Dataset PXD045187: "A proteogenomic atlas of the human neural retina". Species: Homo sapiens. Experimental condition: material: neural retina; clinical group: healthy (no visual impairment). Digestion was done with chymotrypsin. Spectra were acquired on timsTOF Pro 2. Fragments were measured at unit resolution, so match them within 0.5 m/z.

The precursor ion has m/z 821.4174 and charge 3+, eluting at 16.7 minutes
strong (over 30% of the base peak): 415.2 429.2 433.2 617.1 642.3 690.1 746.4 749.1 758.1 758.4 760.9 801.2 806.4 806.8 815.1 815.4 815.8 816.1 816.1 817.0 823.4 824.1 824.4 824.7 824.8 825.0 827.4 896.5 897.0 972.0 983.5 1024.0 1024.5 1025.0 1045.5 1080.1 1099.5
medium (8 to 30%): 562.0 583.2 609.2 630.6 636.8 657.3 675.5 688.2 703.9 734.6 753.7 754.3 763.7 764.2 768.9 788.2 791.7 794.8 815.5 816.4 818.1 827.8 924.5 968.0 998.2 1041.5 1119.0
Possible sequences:
* HKDFPIAKGERQSPVDIDTHTA: 85%
Calculated monoisotopic mass: 2461.2350 Da; Precursor error: -1.9 ppm; Backbone bonds with an ion: 7 of 21; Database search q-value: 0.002; Neutral mass: 2461.230 Da; Specificity: one end was not made by the enzyme; Residues whose order the peaks leave open: H1-K2, P5-A7, G9-D16, I17-D18, T19-A22
Peak labels: 429.2 = y4; 657.3 = y6; 754.3 = y7-H2O or y14-H2O 2+; 763.7 = y14 2+; 815.8 = prec-H2O 3+; 827.4 = y15 2+; 968.0 = y18 2+; 1041.5 = y19 2+; 1099.5 = y20 2+